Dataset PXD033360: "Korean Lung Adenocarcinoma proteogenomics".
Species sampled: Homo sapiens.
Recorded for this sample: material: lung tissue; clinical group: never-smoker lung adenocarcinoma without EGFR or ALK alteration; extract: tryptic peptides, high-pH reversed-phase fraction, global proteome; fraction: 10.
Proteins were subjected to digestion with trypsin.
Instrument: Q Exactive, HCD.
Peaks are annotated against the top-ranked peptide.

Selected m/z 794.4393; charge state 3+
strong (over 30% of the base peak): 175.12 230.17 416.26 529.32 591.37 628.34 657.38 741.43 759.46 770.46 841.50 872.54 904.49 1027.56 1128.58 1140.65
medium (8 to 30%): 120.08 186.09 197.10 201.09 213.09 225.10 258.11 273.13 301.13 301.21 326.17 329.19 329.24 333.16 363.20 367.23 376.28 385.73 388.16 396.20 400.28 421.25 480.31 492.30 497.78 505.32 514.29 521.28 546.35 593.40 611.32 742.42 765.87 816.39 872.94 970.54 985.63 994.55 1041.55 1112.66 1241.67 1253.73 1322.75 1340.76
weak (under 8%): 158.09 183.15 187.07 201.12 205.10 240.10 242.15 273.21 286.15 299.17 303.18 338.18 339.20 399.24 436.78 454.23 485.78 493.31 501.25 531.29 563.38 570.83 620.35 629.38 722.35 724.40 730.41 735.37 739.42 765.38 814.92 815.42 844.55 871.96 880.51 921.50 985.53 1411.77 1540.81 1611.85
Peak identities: y1 at 175.12; y2 at 303.18; y3 at 416.26; y4 at 531.29; y5 at 628.34; y6 at 741.43; y7 at 904.49; y8 at 1041.55; y8^2 at 521.28; y9 at 1128.58; y10 at 1241.67; y12 at 1411.77; y13 at 1540.81; y14 at 1611.85; b1 at 301.21; b2 at 400.28; b3 at 529.32; b4 at 657.38; b5 at 770.46; b6 at 841.50; b7 at 970.54; b8 at 1027.56; b9 at 1140.65; b10 at 1253.73; b11 at 1340.76; b12^2 at 739.42; y1-17 at 158.09; y2-17 at 286.15; y3-17 at 399.24; y5-17 at 611.32; y6-17 at 724.40; b11-18 at 1322.75; b12-18^2 at 730.41; a1 at 273.21; a4 at 629.38; a9 at 1112.66; internal-EG at 187.07; internal-SH-28 at 197.10; internal-AE at 201.09; internal-LS at 201.12; internal-PD at 213.09; internal-SH at 225.10; internal-EQ-18 at 240.10; internal-QL at 242.15; internal-EQ at 258.11; internal-HY-28 at 273.13; internal-HY at 301.13; internal-LPD at 326.17; internal-LSH at 338.18; internal-SHY at 388.16; internal-PDLQ at 454.23; internal-LSHY at 501.25; intact tag at 230.17
Possible sequences:
1) (tmt)-AVEQLAEGLLSHYLPDLQR, probability 0.99
Monoisotopic mass: 2380.2953 Da; Cleavages seen: 18 of 18; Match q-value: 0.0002; Taxon: Homo sapiens; Precursor neutral mass: 2380.296 Da